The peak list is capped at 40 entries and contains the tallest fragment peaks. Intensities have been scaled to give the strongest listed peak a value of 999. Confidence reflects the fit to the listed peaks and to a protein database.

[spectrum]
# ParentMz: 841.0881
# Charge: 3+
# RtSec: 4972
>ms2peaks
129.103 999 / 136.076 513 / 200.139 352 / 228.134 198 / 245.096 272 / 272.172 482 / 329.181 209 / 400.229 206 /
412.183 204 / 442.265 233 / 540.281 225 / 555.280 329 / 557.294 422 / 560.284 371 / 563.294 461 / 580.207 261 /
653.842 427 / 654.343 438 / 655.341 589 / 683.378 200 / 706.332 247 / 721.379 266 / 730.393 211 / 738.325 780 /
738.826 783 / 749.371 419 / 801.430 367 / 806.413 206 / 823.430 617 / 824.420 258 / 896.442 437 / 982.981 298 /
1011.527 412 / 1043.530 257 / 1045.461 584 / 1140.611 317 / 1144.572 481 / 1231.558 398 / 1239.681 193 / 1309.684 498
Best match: AKELDPTNMTYITNQAAVHFEK
Estimated confidence: 0.90
Not ruled out: none found
Modified residues: none | Formula: C111H173N29O36S | Calculated monoisotopic mass: 2520.2319 Da | Precursor error: +4.2 ppm | Intensity explained: 36% | Protein match: Stress-induced-phosphoprotein 1 (Stip1, Q60864) | Residues: 251-272 | Measured neutral mass: 2520.242 Da
What each peak is: 129.103 -> y1-H2O, 136.076 -> imm. Y, 200.139 -> b2, 329.181 -> b3, 442.265 -> b4, 557.294 -> b5, 560.284 -> y4, 654.343 -> b6, 730.393 -> y6, 801.430 -> y7, 896.442 -> b16^2+, 982.981 -> y17^2+, 1043.530 -> y9, 1144.572 -> y10

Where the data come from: The origin of the sample is Mus musculus. The sample: genotype: wild type; health: healthy. Protein cleavage by trypsin. Acquired on Q Exactive HF-X with HCD.